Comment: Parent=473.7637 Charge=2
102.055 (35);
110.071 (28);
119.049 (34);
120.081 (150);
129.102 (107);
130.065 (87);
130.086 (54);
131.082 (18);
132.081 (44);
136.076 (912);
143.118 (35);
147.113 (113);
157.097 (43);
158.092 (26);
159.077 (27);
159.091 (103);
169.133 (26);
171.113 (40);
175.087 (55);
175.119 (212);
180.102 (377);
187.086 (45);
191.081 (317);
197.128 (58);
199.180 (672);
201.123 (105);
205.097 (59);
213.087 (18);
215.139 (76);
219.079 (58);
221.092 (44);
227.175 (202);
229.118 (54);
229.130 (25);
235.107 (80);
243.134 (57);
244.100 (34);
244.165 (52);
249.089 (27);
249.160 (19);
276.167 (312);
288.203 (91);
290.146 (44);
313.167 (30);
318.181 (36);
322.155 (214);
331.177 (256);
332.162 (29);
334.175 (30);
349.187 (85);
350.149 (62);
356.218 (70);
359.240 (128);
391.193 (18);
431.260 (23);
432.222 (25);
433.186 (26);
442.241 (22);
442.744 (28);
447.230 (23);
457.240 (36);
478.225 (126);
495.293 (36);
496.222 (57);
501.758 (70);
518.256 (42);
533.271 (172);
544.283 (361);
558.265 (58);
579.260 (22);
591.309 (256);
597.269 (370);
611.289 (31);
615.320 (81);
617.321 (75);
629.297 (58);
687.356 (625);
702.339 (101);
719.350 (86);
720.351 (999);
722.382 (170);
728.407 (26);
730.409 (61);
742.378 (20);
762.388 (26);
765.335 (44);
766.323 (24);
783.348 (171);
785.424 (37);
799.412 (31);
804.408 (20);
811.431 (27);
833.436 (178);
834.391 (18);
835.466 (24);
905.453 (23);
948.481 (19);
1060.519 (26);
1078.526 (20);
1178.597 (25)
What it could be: {"IIEISDTR": 0.50, "LLELSDTR": 0.50}
These differ only by I and L, which have the same mass.
Observed mass: 945.513 Da
Fragment assignments, taking the likeliest candidate: y1 at 175.119, y2 at 276.167, y3 at 391.193, y4 at 478.225, y5 at 591.309, y6 at 720.351, y7 at 833.436, b2 at 227.175, b3 at 356.218, y1-NH3 at 158.092, y6-H2O at 702.339, a2 at 199.180, imm. E at 102.055

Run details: The origin of the sample is Nicotiana benthamiana. Conditions of this sample: material: leaf nuclear fractions and isolated Cajal bodies; extract: fluorescence-activated sorted nuclei and particles, crosslink reversed; method: label-free, Orbitrap Exploris 480, top20 HCD; pooled peak list. The peptides result from digestion with trypsin. Charge deconvolution was applied to those fragments whose charge was readable.